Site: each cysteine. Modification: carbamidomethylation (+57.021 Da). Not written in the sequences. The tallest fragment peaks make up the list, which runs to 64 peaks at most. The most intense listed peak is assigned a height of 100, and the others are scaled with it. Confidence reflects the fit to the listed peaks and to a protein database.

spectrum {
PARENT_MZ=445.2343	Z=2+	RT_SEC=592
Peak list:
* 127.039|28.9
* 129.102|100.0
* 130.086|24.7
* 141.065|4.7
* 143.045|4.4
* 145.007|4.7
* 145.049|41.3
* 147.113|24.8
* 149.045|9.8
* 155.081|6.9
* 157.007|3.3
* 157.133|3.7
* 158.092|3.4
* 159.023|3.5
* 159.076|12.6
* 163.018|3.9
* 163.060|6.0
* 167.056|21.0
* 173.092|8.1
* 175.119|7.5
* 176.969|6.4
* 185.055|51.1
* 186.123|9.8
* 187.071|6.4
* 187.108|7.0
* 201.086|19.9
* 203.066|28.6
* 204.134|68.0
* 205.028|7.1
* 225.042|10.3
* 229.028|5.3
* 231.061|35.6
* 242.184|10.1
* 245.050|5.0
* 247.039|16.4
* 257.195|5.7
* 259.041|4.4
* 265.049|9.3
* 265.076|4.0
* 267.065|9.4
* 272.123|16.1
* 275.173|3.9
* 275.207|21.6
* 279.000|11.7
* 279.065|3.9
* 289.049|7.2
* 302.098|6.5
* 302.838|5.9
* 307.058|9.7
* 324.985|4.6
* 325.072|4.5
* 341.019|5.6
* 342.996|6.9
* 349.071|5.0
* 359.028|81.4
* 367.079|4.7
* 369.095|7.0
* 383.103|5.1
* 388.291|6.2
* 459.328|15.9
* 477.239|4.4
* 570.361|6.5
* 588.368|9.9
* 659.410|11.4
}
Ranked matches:
* DDAEALKK (secure)
Mods: none
Elemental formula: C37H64N10O15
Calculated monoisotopic mass: 888.4553 Da
Mass error: -1.4 ppm
Intensity explained: 35%
Bonds covered: 6 of 7
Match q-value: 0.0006
Protein: Large ribosomal subunit protein bL12 (rplL, B4EYV0)
Protein's organism: Proteus mirabilis
Peak assignments: y1-H2O at 129.10 | b2 at 231.06 | a2 at 203.07 | y1 at 147.11 | y1-NH3 at 130.09 | y2 at 275.21 | int. AEA at 272.12 | y4 at 459.33 | y6 at 659.41 | y5 at 588.37 | y5-H2O at 570.36 | b3 at 302.10 | y3 at 388.29 | y2-H2O at 257.20

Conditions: Species listed for the study: Candida albicans and Proteus mirabilis HI4320. Sample details: strain: HI4320; medium: KBM cell culture medium; treatment: none (unconditioned medium); time: 5 h. The peptides come from proteins digested with trypsin. Measurements were performed with Q Exactive HF as the instrument.